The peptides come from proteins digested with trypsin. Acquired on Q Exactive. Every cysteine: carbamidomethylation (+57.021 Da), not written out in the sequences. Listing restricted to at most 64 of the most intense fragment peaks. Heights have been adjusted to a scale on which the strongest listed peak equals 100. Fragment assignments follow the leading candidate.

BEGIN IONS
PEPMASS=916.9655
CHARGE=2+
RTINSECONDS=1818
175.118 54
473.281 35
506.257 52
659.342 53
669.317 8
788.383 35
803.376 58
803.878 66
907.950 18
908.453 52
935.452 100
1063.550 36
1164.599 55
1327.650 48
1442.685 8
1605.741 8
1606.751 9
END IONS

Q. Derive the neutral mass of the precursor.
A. It is 1831.916 Da, since (m/z − 1.00728) × 2 gives that value.

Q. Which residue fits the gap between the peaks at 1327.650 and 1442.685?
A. Delta = 115.035; match: aspartate (D) (residue mass 115.027).

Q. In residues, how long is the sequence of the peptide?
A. 16 residues.

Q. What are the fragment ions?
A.
175.118: y1
473.281: y5
659.342: y7
788.383: y8
935.452: y9
1063.550: y10
1164.599: y11
1327.650: y12
1442.685: y13
1605.741: y14
803.376: y14(2+)
506.257: b4
669.317: b5
907.950: prec-18(2+)
908.453: prec-17(2+)
803.878: y14(2+) 13C
1606.751: y14 13C

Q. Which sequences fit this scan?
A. KVYDYTKFEGEGAAVR
Confidence in the match: 0.99

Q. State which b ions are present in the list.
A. b4 and b5.